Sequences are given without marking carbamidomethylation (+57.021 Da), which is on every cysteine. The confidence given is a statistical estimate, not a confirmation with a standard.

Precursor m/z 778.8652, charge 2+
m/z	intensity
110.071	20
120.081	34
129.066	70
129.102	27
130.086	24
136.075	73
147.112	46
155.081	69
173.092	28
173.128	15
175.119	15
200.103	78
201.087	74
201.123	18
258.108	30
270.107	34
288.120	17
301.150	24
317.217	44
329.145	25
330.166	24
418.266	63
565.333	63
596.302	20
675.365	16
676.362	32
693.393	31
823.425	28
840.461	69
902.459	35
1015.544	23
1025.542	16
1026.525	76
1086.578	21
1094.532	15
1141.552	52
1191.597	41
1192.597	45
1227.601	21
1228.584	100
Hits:
#1 AGAESDGQ(+0.98)FQFTGIK (prob. 95%)
Modifications: deamidation on Q8
Monoisotopic mass: 1555.7155 Da
Mass error: +0.3 ppm
Share of listed intensity explained: 67%
Bond coverage: 11 of 14
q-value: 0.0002
Protein's organism: Mus musculus
Residues whose order the peaks leave open: A1-G2, G7-Q8, G13-I14
Ion assignments: imm(F) at 120.081, b2 at 129.066, y1-H2O at 129.102, y1-NH3 at 130.086, y1 at 147.112, int(AE-CO) at 173.092, b3 at 200.103, int(AE) at 201.087, int(GAE) at 258.108, int(AES-H2O) at 270.107, int(AES) at 288.120, a4 at 301.150, y3 at 317.217, b4 at 329.145, y4 at 418.266, y5 at 565.333, y6-NH3 at 676.362, y6 at 693.393, y7 at 840.461, y9 at 1026.525, y10 at 1141.552, y11 at 1228.584

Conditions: In terms of species, the sample is from Mus musculus. Sample details: genotype: wild type. Digestion enzyme: trypsin. The instrument in this experiment was Q Exactive Plus; ions were fragmented by HCD.